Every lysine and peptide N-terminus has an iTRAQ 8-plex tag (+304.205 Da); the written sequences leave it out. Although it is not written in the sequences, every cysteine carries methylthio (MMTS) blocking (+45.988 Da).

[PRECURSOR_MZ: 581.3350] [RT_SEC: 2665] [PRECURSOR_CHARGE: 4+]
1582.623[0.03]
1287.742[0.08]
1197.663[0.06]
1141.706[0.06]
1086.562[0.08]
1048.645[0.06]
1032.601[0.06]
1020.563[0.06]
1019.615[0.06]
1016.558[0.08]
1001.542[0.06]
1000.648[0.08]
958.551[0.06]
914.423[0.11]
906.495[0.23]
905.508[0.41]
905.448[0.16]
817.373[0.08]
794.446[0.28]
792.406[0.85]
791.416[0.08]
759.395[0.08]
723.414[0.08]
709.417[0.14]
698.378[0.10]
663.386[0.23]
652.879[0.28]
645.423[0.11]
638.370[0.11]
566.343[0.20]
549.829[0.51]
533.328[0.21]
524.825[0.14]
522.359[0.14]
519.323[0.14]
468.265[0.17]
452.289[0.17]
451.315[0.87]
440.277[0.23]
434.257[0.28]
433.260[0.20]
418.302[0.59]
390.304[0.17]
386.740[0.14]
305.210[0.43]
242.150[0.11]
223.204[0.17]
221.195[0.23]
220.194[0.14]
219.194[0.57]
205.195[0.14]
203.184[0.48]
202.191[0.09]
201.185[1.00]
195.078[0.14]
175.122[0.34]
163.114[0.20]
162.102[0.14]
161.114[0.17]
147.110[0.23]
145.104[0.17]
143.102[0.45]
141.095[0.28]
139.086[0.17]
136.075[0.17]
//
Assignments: 451.315 = y1 +K; 1048.645 = y6; 524.825 = y6++; 652.879 = y8++ +QQ; 709.417 = y9++ +L; 418.302 = b1 +L; 533.328 = b2 +D; 792.406 = b5 +SGD; 1287.742 = y8-NH3; 390.304 = a1
Matches:
* LDSGDLLQQAQEIRK | 0.99
Elemental formula: C86[13C]14H172N28[15N]2O32
Calculated mass: 2321.3164 Da
Bonds covered: 7 of 14
Protein's organism: Homo sapiens

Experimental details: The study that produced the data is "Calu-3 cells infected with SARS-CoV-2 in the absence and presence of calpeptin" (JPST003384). Sample: Homo sapiens. Sample conditions: strain: Calu-3; material: cells. Enzymatic digestion was performed using trypsin. The peptides were measured on TripleTOF 5600.